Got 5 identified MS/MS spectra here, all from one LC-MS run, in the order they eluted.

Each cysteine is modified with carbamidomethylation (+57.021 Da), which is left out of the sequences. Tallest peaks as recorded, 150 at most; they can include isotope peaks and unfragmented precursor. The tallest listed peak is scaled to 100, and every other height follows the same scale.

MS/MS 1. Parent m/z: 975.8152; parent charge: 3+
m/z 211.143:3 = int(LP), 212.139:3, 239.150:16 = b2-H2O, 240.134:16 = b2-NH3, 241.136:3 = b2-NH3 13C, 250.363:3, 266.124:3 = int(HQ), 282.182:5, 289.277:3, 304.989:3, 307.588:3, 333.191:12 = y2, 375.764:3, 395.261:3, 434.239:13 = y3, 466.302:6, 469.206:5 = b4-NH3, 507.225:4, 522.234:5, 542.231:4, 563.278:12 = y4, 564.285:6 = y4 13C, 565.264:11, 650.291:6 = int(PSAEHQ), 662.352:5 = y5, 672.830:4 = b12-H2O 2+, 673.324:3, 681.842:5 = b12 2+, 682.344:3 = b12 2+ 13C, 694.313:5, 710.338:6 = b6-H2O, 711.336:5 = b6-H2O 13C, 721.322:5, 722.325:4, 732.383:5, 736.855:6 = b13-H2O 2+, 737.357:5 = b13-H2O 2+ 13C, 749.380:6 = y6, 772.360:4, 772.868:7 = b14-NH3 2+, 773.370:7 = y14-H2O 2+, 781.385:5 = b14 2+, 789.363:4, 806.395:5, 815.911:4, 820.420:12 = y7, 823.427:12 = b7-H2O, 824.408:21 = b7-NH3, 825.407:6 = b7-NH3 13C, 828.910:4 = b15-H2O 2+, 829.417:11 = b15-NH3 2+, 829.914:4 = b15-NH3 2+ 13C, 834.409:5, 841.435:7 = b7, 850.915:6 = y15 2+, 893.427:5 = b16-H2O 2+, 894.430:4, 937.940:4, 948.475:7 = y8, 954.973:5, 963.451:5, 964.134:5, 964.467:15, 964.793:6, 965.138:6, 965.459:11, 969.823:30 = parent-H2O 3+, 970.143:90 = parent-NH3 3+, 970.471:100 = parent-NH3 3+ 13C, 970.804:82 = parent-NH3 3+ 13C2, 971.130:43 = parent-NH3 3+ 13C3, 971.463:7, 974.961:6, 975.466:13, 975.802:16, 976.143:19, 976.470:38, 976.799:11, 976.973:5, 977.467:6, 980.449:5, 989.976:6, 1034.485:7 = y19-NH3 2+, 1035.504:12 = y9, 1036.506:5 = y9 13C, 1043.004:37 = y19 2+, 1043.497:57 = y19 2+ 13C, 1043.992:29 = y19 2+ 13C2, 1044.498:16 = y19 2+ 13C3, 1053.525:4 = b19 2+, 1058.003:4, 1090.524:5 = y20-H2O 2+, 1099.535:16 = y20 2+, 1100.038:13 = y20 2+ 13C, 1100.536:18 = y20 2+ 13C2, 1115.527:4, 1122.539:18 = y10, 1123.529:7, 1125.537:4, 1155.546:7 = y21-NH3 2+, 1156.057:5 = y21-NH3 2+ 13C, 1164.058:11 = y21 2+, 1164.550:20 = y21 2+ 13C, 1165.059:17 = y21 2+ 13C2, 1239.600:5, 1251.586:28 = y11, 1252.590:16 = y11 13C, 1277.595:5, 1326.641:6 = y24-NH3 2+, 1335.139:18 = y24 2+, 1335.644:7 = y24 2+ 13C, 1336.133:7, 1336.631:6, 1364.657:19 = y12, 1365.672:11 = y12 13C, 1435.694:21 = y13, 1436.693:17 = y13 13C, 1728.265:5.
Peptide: QKDNLELPSAEHQAIESSQASVETWK 0.99
Elemental formula: C125H197N35O46; Protein match: Splicing factor ESS-2 homolog (ESS2, Q96DF8); Protein's organism: Homo sapiens

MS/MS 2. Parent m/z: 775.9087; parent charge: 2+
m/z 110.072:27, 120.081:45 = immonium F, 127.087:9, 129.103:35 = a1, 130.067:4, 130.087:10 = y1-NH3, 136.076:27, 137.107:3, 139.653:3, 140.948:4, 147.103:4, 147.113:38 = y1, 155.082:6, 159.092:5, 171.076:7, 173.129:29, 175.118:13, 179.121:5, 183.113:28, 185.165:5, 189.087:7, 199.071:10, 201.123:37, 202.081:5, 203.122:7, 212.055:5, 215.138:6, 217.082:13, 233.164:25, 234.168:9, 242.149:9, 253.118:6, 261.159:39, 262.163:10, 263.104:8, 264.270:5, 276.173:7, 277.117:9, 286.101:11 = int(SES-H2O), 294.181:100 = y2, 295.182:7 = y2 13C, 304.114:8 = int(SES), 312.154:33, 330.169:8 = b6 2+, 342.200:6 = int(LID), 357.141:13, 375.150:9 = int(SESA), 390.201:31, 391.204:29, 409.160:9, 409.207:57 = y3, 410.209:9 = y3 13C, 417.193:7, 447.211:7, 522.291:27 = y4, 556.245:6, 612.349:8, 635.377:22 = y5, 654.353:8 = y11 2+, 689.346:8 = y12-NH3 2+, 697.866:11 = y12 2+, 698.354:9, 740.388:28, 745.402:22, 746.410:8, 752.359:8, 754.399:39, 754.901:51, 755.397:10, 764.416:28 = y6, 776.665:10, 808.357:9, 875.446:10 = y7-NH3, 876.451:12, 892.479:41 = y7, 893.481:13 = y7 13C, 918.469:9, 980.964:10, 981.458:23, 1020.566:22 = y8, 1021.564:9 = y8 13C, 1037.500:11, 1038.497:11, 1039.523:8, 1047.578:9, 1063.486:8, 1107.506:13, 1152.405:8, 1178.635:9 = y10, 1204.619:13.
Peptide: (+43.01)-ISESAKQELIDFK 0.90; else ISESAK(+43.01)QELIDFK 0.10
The doubt is over which residue is modified.
Elemental formula: C68H111N17O24; Protein match: Sorting nexin-6 (SNX6, Q9UNH7); Protein's organism: Homo sapiens

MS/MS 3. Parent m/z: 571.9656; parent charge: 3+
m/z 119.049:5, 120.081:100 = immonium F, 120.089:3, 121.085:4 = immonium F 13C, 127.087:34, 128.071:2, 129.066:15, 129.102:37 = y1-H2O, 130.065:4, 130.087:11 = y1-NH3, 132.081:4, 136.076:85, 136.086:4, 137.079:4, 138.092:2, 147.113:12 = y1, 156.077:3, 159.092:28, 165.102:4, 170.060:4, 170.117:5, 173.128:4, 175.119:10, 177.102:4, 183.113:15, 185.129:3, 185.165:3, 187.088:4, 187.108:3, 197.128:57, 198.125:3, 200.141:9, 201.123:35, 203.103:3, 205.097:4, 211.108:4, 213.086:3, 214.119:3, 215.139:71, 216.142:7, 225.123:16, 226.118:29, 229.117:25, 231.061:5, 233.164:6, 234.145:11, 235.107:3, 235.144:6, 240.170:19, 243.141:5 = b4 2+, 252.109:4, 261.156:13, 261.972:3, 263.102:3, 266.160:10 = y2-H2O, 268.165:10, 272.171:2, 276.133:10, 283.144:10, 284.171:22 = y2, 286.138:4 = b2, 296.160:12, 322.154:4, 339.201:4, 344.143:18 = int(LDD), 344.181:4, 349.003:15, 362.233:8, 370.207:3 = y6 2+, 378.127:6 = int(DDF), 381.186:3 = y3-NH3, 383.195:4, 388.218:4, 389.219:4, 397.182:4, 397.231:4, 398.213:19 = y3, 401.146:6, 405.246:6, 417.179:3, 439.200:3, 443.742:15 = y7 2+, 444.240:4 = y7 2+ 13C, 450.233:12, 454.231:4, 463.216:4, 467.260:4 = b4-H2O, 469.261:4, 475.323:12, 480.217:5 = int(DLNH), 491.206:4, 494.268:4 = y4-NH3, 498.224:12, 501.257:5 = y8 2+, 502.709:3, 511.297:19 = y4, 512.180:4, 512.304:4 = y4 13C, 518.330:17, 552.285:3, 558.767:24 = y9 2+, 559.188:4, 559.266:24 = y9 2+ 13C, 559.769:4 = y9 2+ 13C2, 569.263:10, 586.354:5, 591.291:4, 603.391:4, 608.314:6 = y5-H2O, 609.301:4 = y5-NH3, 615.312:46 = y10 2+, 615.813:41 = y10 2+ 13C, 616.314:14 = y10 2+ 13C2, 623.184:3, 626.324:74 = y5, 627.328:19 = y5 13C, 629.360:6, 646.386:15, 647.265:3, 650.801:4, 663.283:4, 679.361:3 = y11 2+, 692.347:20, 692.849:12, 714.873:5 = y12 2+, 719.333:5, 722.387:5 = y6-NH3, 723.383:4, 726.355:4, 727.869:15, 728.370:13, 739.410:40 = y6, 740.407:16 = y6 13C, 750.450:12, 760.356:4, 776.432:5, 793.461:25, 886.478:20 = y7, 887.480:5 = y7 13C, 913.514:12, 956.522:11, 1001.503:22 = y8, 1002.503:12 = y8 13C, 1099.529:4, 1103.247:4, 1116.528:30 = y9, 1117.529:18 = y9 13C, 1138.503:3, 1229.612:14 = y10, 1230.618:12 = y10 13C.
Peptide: (+43.01)-EIAKLDDFLDLNHK 0.99
Elemental formula: C76H120N20O25; Protein match: Ubiquitin-like domain-containing CTD phosphatase 1 (UBLCP1, Q8WVY7); Protein's organism: Homo sapiens

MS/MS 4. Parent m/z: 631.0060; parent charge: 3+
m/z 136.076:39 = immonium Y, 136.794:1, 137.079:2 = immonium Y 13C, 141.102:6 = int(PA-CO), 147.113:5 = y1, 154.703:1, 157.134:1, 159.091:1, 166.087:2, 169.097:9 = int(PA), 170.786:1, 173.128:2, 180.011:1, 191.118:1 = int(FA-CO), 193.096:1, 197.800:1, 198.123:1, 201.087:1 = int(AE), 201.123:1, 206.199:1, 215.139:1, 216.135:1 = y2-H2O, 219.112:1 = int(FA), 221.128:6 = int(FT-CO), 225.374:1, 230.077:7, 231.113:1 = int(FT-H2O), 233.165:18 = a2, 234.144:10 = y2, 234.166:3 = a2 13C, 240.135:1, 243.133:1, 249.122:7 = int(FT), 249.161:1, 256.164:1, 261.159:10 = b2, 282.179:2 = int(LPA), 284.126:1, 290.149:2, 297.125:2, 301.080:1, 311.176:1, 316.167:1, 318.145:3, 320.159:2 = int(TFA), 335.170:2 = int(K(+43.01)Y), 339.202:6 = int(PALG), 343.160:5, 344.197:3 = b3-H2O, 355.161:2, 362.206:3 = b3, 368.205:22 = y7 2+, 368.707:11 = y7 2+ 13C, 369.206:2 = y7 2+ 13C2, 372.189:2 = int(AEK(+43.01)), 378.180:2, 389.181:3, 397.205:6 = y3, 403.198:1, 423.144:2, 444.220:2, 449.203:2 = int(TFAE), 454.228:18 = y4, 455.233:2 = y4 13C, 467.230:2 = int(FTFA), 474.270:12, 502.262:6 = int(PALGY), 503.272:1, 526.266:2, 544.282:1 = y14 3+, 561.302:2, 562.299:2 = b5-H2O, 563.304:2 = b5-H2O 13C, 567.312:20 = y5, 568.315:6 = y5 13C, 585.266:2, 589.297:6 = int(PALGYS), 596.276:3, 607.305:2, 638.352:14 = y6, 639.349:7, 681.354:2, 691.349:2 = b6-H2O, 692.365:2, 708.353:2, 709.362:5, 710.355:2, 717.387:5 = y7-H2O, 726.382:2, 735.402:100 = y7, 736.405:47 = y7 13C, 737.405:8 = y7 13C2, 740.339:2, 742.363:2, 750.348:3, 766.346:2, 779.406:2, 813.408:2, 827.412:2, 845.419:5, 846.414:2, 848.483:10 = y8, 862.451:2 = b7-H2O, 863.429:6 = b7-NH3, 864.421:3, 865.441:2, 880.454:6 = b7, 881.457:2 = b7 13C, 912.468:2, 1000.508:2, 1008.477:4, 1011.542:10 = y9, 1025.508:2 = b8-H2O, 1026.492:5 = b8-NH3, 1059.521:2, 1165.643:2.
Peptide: IFTFAEK(+43.01)YLPALGYSK 0.99
Elemental formula: C92H135N19O24; Protein match: Tyrosine--tRNA ligase, cytoplasmic (YARS1, P54577); Protein's organism: Homo sapiens

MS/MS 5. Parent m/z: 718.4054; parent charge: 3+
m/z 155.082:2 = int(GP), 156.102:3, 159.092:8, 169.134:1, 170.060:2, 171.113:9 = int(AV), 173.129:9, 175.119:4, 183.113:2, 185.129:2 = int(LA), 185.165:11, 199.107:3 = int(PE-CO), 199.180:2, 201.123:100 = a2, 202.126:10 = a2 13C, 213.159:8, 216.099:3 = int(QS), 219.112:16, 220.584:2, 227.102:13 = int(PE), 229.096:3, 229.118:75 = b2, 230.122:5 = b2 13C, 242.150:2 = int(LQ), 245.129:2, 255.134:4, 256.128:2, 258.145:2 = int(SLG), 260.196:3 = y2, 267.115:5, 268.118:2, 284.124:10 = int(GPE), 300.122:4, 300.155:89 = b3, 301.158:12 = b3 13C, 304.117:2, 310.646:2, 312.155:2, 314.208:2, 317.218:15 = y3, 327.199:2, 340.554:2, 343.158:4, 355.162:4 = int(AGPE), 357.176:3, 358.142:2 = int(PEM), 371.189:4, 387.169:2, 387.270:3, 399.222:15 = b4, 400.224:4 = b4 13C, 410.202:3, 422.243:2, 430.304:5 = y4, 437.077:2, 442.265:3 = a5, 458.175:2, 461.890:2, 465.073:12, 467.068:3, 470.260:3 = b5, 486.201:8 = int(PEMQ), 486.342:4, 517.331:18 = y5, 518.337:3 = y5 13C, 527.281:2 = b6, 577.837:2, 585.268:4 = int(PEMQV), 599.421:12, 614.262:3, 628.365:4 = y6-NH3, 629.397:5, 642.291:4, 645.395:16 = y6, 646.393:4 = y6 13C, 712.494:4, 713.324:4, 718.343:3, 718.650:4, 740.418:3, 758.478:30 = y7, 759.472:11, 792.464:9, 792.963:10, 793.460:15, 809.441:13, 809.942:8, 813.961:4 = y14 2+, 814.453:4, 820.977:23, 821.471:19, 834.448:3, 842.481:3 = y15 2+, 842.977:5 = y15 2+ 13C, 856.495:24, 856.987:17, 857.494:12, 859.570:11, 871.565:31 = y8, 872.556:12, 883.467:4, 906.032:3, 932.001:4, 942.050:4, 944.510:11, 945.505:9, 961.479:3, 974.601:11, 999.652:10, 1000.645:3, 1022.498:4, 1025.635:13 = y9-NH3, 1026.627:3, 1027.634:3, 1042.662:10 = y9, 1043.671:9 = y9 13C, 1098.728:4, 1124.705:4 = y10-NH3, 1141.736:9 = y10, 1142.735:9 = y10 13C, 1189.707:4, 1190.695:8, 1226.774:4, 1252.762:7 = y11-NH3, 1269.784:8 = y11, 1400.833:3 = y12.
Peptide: DLAVAGPEMQVK(+43.01)LLQSLGLK 0.98
Elemental formula: C95H165N25O29S; Protein match: Major vault protein (MVP, Q14764); Protein's organism: Homo sapiens

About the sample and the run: The sample originates from Homo sapiens. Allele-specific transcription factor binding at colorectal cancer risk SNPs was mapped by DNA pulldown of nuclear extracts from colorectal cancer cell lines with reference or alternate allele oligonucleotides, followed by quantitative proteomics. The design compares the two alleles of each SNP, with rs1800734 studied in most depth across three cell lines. The digesting enzyme was trypsin. Fragmentation type: HCD.